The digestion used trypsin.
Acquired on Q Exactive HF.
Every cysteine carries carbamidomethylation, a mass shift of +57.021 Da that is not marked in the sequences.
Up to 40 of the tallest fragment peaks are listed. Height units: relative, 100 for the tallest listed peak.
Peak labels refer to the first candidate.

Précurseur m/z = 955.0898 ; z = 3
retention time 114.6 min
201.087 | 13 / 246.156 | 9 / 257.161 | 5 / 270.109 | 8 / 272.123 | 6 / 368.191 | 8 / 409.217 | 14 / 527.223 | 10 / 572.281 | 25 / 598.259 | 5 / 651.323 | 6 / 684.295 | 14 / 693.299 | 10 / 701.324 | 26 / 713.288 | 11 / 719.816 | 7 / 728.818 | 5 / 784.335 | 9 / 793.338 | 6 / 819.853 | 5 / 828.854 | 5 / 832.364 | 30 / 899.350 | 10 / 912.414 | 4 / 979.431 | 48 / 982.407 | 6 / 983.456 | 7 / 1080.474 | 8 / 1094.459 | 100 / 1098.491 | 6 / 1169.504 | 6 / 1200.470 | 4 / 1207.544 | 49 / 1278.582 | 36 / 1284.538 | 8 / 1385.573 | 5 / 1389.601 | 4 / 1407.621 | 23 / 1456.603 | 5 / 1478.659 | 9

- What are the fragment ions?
  m/z 246.156: y2
m/z 409.217: y3
m/z 572.281: y4
m/z 701.324: y5
m/z 832.364: y6
m/z 979.431: y7
m/z 1094.459: y8
m/z 1207.544: y9
m/z 1278.582: y10
m/z 1407.621: y11
m/z 1478.659: y12
m/z 201.087: b2
m/z 912.414: b8
m/z 983.456: b9
m/z 1098.491: b10
m/z 1284.538: b12
m/z 693.299: b13 2+
m/z 728.818: b14 2+
m/z 793.338: b15 2+
m/z 828.854: b16 2+
m/z 684.295: y5-NH3
m/z 1389.601: y11-H2O
m/z 368.191: b4-H2O
m/z 651.323: b6-H2O
m/z 1080.474: b10-H2O
m/z 719.816: b14-H2O 2+
m/z 784.335: b15-H2O 2+
m/z 819.853: b16-H2O 2+
m/z 257.161: internal-AGK
m/z 272.123: internal-AEA
m/z 527.223: internal-PWNE
m/z 598.259: internal-PWNEA
m/z 713.288: internal-PWNEAD

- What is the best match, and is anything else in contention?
  * EAGKPWNEADADTAEAIDFMEYYAR (99%)

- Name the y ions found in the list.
  y2, y3, y4, y5, y6, y7, y8, y9, y10, y11 and y12.

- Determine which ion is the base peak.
  The annotation at m/z 1094.459 is y8, which stands for the last 8 residues (DFMEYYAR), charge 1+.

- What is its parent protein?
  1-pyrroline-5-carboxylate dehydrogenase (rocA, A0ABM5M4L2), residues 122 to 146.

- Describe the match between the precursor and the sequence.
  The deviation from the calculated m/z of 955.0887 is +1.1 ppm.